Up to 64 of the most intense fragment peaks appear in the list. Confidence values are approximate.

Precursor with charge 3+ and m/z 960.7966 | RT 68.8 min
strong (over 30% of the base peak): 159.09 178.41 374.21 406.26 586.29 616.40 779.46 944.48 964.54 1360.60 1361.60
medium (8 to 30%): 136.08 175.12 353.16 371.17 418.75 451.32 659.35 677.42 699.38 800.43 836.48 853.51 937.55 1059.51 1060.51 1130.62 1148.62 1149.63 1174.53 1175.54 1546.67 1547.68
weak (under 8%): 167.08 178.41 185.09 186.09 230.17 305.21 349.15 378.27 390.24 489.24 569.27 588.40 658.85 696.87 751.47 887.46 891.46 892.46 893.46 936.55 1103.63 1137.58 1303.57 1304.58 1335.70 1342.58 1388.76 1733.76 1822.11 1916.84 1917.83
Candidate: [TMTpro]-TPLYGQPSWWGEDDGSTLPDAQR
Probability correct: 99%
Formula: C122[13C]7H187N31[15N]2O42 | Monoisotopic mass: 2879.3687 Da | Error: -0.3 ppm | Explained intensity: 77% | From protein: Centrosomal protein of 170 kDa protein B (CEP170B, Q9Y4F5) | Protein positions: 164-186 | Organism: Homo sapiens
Fragment assignments: {"imm Y": 136.08, "imm W": 159.09, "int PS-H2O": 167.08, "y1": 175.12, "int PS": 185.09, "int GQ": 186.09, "cleaved tag": 305.21, "int YGQ": 349.15, "int PSW-H2O": 353.16, "int PSW": 371.17, "y3": 374.21, "a1": 378.27, "b1": 406.26, "y4": 489.24, "y5-NH3": 569.27, "y5": 586.29, "a3": 588.40, "b3": 616.40, "y6": 699.38, "a4": 751.47, "b4": 779.46, "y7": 800.43, "b5": 836.48, "y8": 887.46, "a6": 936.55, "a6 iso1": 937.55, "y9": 944.48, "b6": 964.54, "y10": 1059.51, "y10 iso1": 1060.51, "b8-H2O": 1130.62, "b8": 1148.62, "b8 iso1": 1149.63, "y11": 1174.53, "y11 iso1": 1175.54, "y12": 1303.57, "y12 iso1": 1304.58, "y13-H2O": 1342.58, "y13": 1360.60, "y13 iso1": 1361.60, "y14": 1546.67, "y17": 1916.84, "y17 iso1": 1917.83}

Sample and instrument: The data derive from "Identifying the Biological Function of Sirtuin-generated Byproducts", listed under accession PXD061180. The biological material was derived from Homo sapiens. Recorded for this sample: strain: HCT116; material: cell lysate; extract: soluble fraction after 48-58 °C heat gradient; multiplexed treatments: water control, O-acetyl-ADP-ribose, ADP-ribose, nicotinamide, NAD, AMP (1 mM each). The peptides result from digestion with trypsin. Mass spectrometer: Orbitrap Fusion Lumos. Fragmentation method: HCD.